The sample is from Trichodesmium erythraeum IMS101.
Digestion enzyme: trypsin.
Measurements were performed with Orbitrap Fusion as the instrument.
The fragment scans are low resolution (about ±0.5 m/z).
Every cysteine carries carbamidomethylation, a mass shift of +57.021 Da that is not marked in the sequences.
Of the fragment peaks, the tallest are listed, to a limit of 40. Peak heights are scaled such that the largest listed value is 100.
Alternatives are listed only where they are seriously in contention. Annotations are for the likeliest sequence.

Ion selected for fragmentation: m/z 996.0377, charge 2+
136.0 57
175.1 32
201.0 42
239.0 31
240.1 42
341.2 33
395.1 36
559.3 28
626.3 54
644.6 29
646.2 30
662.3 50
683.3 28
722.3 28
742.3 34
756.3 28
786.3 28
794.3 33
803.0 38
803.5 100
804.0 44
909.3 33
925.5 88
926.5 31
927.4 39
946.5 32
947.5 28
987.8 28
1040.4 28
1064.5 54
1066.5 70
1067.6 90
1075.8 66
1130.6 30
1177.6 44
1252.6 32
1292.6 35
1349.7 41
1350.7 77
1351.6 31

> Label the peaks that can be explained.
y1	175.1
y9	925.5
y10	1040.4
y12	1252.6
y13	1349.7
y15 2+	803.0
b2	201.0
b10	1066.5
b14 2+	683.3
b15 2+	756.3
b3-H2O	240.1
b12-NH3	1177.6
b7-NH3 or y6-H2O	722.3
parent-NH3 2+	987.8
imm(Y)	136.0
y9 iso1	926.5

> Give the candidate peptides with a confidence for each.
#1 SLGEVRPVIDAGGLFAYAR, very strong

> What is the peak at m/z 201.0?
What appears at m/z 201.0 is b2, namely the first 2 residues (SL), charge 1+.

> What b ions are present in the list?
b2, b10, b14 and b15.

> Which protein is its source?
3-isopropylmalate dehydratase, small subunit (Tery_1041, Q117B1), residues 155 to 173.

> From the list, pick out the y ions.
y1, y9, y10, y12, y13 and y15.